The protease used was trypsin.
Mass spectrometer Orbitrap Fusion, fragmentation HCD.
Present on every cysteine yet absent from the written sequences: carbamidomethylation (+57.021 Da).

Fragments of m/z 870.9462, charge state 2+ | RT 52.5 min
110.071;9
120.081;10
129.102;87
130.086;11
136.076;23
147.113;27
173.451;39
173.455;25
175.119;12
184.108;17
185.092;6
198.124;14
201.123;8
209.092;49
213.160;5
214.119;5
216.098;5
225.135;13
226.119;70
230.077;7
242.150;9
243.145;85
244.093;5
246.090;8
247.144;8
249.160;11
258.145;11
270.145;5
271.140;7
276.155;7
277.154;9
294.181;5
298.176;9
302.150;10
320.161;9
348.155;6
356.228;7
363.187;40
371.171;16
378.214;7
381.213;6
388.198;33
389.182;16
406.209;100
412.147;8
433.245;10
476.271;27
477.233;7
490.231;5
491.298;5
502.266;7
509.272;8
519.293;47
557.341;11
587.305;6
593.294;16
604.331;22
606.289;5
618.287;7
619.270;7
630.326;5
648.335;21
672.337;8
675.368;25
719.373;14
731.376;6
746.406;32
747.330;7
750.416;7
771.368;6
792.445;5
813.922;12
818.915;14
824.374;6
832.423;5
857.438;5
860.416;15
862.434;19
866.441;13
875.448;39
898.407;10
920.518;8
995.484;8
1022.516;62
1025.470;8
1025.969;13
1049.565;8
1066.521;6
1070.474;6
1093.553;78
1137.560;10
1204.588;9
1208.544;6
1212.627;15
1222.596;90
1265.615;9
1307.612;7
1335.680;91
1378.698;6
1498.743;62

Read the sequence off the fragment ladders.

At charge 2+, a precursor m/z of 870.9462 gives a neutral mass of 1739.878 Da.

y-ion series, C-terminus onward, starting at 19.018 (water plus a proton):
y1 147.113: +128.095 = K
y2 276.155: +129.042 = E
y3 363.187: +87.032 = S
y4 476.271: +113.084 = L/I
y5 604.331: +128.060 = Q
y6 675.368: +71.037 = A
y7 746.406: +71.038 = A
y8 875.448: +129.042 = E
y9 1022.516: +147.068 = F
y10 1093.553: +71.037 = A
y11 1222.596: +129.043 = E
y12 1335.680: +113.084 = L/I
y13 1498.743: +163.063 = Y
Subtracting the last y ion from MH+: 242.14 = possibly E + L/I, or K + N

From a start of one proton (1.007), the b ions read from the N-terminal end:
b2 243.145: +242.138 = possibly E + L/I, or K + N
b3 406.209: +163.064 = Y
b4 519.293: +113.084 = L/I
b5 648.335: +129.042 = E
b6 719.373: +71.038 = A
b7 866.441: +147.068 = F
b8 995.484: +129.043 = E
b9 1066.521: +71.037 = A
b10 1137.560: +71.039 = A
b11 1265.615: +128.055 = Q
b12 1378.698: +113.083 = L/I
Last b ion to MH+ minus water: 344.18 = an unresolved gap

What the steps support is (242.138 Da)YLEAFEAAQLSEK; they leave the rest open. L stands for leucine or isoleucine, which have the same mass.

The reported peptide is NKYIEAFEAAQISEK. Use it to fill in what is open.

242.138: NK, 242.138 by calculation
Whole peptide: calculated 1739.873 Da, measured 1739.878.

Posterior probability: 99%
Assignments:
ion	m/z
imm(F)	120.081
y1-H2O	129.102
y1-NH3	130.086
imm(Y)	136.076
y1	147.113
int. IS	201.123
b2-H2O	225.135
b2-NH3	226.119
int. QI	242.150
b2	243.145
int. YI-CO	249.160
y2-H2O	258.145
int. AAQ	271.140
y2	276.155
int. YI	277.154
int. EAF	348.155
y3	363.187
a3	378.214
b3-H2O	388.198
b3-NH3	389.182
b3	406.209
y4	476.271
int. YIEA	477.233
a4	491.298
b4-NH3	502.266
b4	519.293
y5-NH3	587.305
y5	604.331
b5-H2O	630.326
b5	648.335
y6	675.368
b6	719.373
y7	746.406
y14(2+)	813.922
y8-H2O	857.438
p-NH3(2+)	862.434
b7	866.441
y8	875.448
b8	995.484
y9	1022.516
b9	1066.521
y10	1093.553
b10	1137.560
y11-H2O	1204.588
y11	1222.596
b11	1265.615
y12	1335.680
b12	1378.698
y13	1498.743